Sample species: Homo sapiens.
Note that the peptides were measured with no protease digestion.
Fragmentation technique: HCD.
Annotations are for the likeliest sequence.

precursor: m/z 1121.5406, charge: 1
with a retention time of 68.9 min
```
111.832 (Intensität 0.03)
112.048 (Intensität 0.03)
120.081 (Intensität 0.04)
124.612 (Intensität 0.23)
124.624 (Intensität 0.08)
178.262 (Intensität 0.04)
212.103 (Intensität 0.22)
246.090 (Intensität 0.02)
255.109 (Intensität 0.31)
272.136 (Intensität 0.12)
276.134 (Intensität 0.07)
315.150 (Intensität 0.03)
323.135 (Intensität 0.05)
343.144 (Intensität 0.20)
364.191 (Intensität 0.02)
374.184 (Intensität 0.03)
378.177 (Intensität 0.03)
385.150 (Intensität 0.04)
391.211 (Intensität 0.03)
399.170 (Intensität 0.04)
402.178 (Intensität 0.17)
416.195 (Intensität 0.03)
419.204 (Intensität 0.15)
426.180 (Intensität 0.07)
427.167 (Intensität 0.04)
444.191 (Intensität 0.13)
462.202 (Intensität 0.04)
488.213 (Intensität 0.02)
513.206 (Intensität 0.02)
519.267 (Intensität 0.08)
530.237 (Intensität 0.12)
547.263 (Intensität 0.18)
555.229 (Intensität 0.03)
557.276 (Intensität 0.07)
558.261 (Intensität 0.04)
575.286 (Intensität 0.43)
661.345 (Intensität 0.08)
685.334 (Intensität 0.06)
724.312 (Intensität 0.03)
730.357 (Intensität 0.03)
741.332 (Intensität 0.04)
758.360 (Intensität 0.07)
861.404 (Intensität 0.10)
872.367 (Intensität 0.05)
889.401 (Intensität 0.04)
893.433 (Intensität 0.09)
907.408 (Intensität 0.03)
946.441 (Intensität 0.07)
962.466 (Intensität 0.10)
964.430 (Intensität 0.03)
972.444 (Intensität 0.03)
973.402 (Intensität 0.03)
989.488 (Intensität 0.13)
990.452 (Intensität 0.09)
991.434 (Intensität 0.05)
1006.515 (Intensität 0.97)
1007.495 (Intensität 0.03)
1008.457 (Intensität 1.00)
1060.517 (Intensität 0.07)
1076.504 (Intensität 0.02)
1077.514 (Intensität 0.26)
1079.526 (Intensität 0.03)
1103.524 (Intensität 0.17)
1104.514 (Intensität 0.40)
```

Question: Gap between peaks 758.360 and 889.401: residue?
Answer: The observed gap, 131.041, agrees with the residue mass of methionine (M), 131.040.

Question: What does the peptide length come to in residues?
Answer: A total of 9 residues.

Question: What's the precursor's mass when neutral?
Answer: With 1.00728 as the proton mass, (m/z − 1.00728) × 1 = 1120.533 Da.

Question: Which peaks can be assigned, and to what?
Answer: 364.191 = y3 +MTL, 575.286 = y5 +PN, 1006.515 = y8 +RFQ, 272.136 = b2 +DR, 419.204 = b3 +F, 547.263 = b4 +Q, 758.360 = b6 +PN, 889.401 = b7 +M, 990.452 = b8 +T, 557.276 = y5-H2O, 558.261 = y5-NH3, 685.334 = y6-H2O, 989.488 = y8-NH3, 530.237 = b4-NH3, 741.332 = b6-NH3, 872.367 = b7-NH3, 972.444 = b8-H2O, 391.211 = a3, 519.267 = a4, 861.404 = a7, 1103.524 = precursor-H2O, 1104.514 = precursor-NH3, 212.103 = internal-PN, 246.090 = internal-NM, 276.134 = internal-FQ, 343.144 = internal-PNM, 444.191 = internal-PNMT, 120.081 = immonium F

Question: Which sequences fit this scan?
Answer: DRFQPNMTL (confidence 0.99)

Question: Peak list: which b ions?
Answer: b2, b3, b4, b6, b7 and b8.

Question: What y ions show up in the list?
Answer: y3, y5 and y8.

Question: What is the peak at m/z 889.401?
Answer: The identity of the m/z 889.401 peak is b7: the first 7 residues (DRFQPNM), charge 1+.

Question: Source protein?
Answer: Proteasome subunit beta type-10 (PSMB10, P40306), residues 179 to 187.